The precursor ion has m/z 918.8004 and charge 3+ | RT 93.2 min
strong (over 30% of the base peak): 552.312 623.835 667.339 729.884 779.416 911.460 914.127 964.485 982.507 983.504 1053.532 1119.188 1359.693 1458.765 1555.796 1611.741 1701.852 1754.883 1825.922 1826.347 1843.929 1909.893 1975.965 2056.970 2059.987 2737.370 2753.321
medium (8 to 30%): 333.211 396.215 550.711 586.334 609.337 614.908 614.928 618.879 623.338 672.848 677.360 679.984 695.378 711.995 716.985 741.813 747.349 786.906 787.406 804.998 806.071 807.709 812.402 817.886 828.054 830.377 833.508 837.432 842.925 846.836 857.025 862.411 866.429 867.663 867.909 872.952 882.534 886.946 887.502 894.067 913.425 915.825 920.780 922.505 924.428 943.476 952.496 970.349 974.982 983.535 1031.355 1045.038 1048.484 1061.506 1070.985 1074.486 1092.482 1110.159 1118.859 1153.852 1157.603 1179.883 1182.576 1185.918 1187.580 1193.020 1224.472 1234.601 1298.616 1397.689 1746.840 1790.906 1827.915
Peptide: TWPEHLSLPLANVNEAAMLDYTLR - probable, 90%
Modifications: none; Mass error: -1.9 ppm; Intensity explained: 42%; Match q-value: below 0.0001; Precursor neutral mass: 2753.379 Da; Order not fixed by the main ion series: T1-S7, P9-A11, M18-L19, Y21-R24
Peak annotations:
ion	m/z
y4+	552.312
y5+	667.339
y7+	911.460
y8+	982.507
y9+	1053.532
y10+	1182.576
y16+	1790.906
y17++	952.496
b8+	964.485
b11++	623.338
b12+	1359.693
b13+	1458.765
b13++	729.884
b14++	786.906
b15+	1701.852
b16++	886.946
b17+	1843.929
b14-NH3+	1555.796
b15-NH3++	842.925
b16-H2O+	1754.883
b17-H2O+	1825.922
int. PLANVN	609.337
int. PEHLSL	677.360
b11++ iso1	623.835
y8+ iso1	983.504

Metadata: The proteins underwent trypsin digestion. The mass spectrometer was timsTOF Pro.